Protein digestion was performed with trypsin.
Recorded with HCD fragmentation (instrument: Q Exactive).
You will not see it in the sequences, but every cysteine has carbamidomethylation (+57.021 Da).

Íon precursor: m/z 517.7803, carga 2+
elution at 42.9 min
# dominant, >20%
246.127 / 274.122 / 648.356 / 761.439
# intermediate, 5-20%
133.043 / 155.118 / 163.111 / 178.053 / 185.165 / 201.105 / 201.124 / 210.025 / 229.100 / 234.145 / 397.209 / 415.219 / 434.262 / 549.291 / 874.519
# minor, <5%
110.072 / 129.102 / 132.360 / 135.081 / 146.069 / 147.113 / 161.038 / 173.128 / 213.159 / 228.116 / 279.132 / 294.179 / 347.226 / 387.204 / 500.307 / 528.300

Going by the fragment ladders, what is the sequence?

Given a precursor m/z of 517.7803 and a charge of 2+, the neutral mass equals 1033.546 Da.

From a start of water plus a proton (19.018), the y ions read from the C-terminal end:
y1 147.113: +128.095 = K
y2 234.145: +87.032 = S
y3 347.226: +113.081 = L/I
y4 434.262: +87.036 = S
y5 549.291: +115.029 = D
y6 648.356: +99.065 = V
y7 761.439: +113.083 = L/I
y8 874.519: +113.080 = L/I
Remaining mass between the last y ion and MH+: 160.03 = C(+57.02)

b series, N-terminal end first, starting from the mass of a proton (1.007):
b2 274.122: +273.115 = a gap that fits C(+57.02) + L/I, or S + W (order open)
b3 387.204: +113.082 = L/I

matched_peptide = CILVDSLSK; calculated_mass = 1033.548 Da. Caveat: nothing in these steps tells L from I.

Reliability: 0.99
Fragment annotation: 129.102 is y1-H2O, 133.043 is a1, 147.113 is y1, 173.128 is SL-CO internal, 185.165 is LV-CO internal, 201.124 is SL internal, 213.159 is LV internal, 234.145 is y2, 246.127 is a2, 274.122 is b2, 347.226 is y3, 387.204 is b3, 415.219 is LVDS internal, 434.262 is y4, 549.291 is y5, 648.356 is y6, 761.439 is y7, 874.519 is y8